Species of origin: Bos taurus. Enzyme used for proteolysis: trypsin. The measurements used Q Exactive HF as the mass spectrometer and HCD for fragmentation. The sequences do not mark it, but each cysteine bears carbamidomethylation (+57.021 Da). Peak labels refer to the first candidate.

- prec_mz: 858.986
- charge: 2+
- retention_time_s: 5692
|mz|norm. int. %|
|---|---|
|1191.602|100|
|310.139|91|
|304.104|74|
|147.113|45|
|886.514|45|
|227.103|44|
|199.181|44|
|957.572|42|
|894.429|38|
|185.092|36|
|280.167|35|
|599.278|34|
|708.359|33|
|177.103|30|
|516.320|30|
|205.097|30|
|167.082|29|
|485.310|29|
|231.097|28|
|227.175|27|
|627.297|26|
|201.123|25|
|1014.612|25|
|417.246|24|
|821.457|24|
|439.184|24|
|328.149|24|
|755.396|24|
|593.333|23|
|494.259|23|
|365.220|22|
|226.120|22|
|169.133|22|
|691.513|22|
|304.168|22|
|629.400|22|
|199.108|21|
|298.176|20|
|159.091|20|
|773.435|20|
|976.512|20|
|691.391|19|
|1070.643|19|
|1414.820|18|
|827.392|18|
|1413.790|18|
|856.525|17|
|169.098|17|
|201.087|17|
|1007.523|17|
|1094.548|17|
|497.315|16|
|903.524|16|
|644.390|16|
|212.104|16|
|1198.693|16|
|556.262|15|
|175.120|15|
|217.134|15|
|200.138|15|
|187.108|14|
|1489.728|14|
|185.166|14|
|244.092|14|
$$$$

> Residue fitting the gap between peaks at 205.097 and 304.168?
The spacing of 99.071 matches valine (V), whose residue mass is 99.068.

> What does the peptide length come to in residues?
Length: 16 residues.

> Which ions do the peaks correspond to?
y1 147.113
y4 417.246
y5 516.320
y6 629.400
y8 856.525
y9 957.572
y10 1070.643
y11 1198.693
y13 1413.790
b2 205.097
b3 304.168
y15-H2O^2 821.457
a2 177.103

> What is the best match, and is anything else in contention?
1. GFVSQQLTNLLVNGVK, probability 0.99